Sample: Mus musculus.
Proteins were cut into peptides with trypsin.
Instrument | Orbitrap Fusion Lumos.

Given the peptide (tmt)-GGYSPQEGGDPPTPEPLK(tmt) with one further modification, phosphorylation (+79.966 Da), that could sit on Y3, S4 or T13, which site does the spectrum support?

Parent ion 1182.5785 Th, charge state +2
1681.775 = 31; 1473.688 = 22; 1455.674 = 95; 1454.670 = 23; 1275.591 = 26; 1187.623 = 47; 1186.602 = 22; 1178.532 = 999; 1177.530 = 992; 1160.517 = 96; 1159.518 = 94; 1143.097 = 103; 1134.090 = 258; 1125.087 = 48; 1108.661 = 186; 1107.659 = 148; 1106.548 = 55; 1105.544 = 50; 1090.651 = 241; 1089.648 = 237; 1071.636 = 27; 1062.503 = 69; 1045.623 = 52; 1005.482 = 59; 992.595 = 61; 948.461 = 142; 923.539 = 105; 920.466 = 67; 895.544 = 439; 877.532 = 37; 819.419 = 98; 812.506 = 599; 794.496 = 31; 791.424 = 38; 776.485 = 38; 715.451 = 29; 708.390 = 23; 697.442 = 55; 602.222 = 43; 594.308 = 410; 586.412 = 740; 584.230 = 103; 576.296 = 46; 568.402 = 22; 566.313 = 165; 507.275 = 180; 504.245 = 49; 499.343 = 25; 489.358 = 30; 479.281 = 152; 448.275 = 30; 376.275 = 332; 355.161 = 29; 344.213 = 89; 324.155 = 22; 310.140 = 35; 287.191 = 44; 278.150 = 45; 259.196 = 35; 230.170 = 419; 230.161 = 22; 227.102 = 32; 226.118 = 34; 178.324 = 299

It is T13, and not S4, that fits b4 at 594.308, b7 at 948.461 and b10 at 1177.530. The evidence from b3 at 507.275, b4 at 594.308 and b10 at 1177.530 fits T13 and not Y3. T13 is the modified position, so the peptide reads (tmt)-GGYSPQEGGDPPT(ph)PEPLK(tmt).

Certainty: 99%
Peak assignments:
mz,ion
226.118,int(PQ)
227.102,int(PE)
230.170,whole tag
259.196,a1
287.191,b1
310.140,int(DPP)
324.155,int(PEP)
344.213,b2
355.161,int(PQE)
376.275,y1
479.281,a3
489.358,y2
507.275,b3
566.313,a4
568.402,y3-H2O
576.296,b4-H2O
584.230,int(PQEGGD)
586.412,y3
594.308,b4
602.222,int(PPT(ph)PE)
697.442,y4-H2O
715.451,y4
791.424,a6
794.496,y5-H2O
812.506,y5
819.419,b6
895.544,y6-H3PO4
920.466,a7
948.461,b7
992.595,y7-H3PO4
1005.482,b8
1062.503,b9
1089.648,y8-H3PO4
1090.651,y8-H3PO4 M+1
1159.518,b10-H2O
1160.517,b10-H2O M+1
1177.530,b10
1178.532,b10 M+1
1187.623,y8
1454.670,b13-H3PO4